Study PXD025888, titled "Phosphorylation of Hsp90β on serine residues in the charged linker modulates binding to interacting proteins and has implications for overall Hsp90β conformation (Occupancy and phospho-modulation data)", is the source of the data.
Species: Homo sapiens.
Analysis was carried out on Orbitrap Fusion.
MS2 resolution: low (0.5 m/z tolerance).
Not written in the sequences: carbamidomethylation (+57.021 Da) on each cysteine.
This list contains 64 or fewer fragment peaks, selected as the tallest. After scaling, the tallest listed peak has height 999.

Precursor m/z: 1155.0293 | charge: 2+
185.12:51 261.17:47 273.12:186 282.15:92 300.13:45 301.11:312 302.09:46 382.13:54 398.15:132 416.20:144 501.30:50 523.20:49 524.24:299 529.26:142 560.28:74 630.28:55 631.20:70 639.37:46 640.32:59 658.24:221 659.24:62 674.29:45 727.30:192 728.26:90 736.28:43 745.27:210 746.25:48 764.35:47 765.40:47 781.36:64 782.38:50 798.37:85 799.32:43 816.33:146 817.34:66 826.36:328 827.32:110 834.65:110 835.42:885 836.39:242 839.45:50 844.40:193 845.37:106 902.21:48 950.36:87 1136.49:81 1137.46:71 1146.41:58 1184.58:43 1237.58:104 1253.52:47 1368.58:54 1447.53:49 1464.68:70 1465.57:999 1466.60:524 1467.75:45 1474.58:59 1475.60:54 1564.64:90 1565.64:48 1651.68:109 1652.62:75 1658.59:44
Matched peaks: 185.12 is y1; 282.15 is y2; 524.24 is y4; 639.37 is y5; 835.42 is y7; 950.36 is y8; 1136.49 is y9; 1237.58 is y10; 1368.58 is y11; 1465.57 is y12; 1564.64 is y13; 1651.68 is y14; 301.11 is b2; 416.20 is b3; 529.26 is b4; 658.24 is b5; 745.27 is b6; 844.40 is b7; 1474.58 is b12; 398.15 is b3-H2O; 640.32 is b5-H2O; 727.30 is b6-H2O; 273.12 is a2; 501.30 is a4; 630.28 is a5; 816.33 is a7; 826.36 is b7-H2O or y14++; 659.24 is b5 M+1; 728.26 is b6-H2O M+1; 746.25 is b6 M+1; 836.39 is y7 M+1; 845.37 is b7 M+1; 1137.46 is y9 M+1; 1466.60 is y12 M+1; 1475.60 is b12 M+1; 1565.64 is y13 M+1
Possible peptides: {"HYDLESVPMTWDPVDQNPR[Label:13C(6)15N(4)]": "near certain, 99%"}
Modifications: a heavy SILAC label on R19
Monoisotopic mass: 2308.0458 Da
Precursor mass error: -0.8 ppm
Matched intensity: 80%
Cleavages seen: 15 of 18
Species: Homo sapiens